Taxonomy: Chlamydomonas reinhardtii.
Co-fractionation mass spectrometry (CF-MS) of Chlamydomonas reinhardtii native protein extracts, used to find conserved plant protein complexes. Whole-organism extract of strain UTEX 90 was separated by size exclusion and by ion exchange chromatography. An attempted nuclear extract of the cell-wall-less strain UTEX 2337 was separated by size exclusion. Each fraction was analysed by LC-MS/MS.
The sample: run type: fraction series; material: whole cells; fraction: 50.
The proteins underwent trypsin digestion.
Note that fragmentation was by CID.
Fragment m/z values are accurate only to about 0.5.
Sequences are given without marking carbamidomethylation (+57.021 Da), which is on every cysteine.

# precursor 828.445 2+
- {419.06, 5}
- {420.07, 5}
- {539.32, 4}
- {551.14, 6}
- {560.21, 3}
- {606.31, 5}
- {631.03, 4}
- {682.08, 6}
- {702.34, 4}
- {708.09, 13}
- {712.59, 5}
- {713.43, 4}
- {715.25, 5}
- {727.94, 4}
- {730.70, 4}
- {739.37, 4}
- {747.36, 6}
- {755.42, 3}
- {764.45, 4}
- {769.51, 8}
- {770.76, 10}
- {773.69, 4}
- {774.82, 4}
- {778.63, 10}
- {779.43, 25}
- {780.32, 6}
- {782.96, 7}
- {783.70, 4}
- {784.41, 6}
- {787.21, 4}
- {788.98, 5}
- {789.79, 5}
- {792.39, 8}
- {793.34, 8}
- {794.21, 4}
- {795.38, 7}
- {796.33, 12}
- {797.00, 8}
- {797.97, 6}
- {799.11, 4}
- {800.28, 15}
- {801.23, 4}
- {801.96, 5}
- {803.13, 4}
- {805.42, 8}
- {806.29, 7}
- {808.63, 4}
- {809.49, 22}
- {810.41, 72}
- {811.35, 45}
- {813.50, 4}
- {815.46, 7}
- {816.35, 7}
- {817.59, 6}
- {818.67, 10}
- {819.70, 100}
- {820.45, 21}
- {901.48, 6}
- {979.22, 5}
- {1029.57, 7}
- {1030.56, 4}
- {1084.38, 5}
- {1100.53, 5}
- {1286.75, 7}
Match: QLKGEAGAAQAAAATAAR 99%
Chemical formula: C68H118N24O24
Explained intensity: 29%
Peak labels:
- prec-H2O^2, 819.70
- b9-NH3, 809.49
- y16^2, 708.09
- y15, 1286.75
- y12, 1029.57
- y10, 901.48
- y13, 1100.53
- b5-NH3, 539.32
- y8, 702.34
- y9-NH3, 813.50
- y12 M+1, 1030.56
- y6, 560.21
- b8, 755.42